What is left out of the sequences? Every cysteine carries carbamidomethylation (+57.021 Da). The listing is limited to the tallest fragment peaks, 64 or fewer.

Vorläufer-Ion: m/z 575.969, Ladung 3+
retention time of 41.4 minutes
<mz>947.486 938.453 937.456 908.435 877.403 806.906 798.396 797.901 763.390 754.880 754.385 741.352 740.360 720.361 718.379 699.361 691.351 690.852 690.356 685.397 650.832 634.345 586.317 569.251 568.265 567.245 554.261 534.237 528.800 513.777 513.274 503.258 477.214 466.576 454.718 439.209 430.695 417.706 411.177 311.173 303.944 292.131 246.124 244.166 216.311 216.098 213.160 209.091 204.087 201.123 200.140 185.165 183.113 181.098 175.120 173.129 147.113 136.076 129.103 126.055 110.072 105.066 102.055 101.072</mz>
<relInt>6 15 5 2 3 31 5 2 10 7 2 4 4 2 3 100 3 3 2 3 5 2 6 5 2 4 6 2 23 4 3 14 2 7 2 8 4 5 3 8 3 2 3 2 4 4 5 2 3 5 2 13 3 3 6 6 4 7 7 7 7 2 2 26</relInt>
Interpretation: ISQPEDSRQPSNVIR (99%)
Modified residues: none
Explained intensity: 63%
Protein: SUZ RNA-binding domain-containing (Szrd1, Q6NXN1)
Residues: 123-137
Stretches of unproven order: S7-Q9, P10-I14
Fragment ions: y12^2+ = 699.361, y14^2+ = 806.906, Q immonium = 101.072, y9^2+ = 528.800, internal VI-CO = 185.165, y13^2+ = 763.390, b3-H2O = 311.173, y13-NH3^2+ = 754.880, y12^3+ = 466.576, y1 = 175.120, a2 = 173.129, y10^2+ = 586.317, internal VI = 213.160, y11^2+ = 650.832, b2 = 201.123, y14-NH3^2+ = 798.396, internal SQ = 216.098, y12-NH3^2+ isotope = 691.351, y12-NH3^2+ = 690.852, y6 = 685.397, b2-H2O = 183.113, E immonium = 102.055, y13-H2O^2+ = 754.385, y12-H2O^2+ = 690.356, y14-H2O^2+ = 797.901

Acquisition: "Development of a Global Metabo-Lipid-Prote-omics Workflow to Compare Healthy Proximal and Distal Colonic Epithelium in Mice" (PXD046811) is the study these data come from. Source organism: Mus musculus. Sample conditions: genotype: wild type; health: healthy. Proteolysis was carried out with trypsin. Run on Q Exactive HF-X, fragmented with HCD.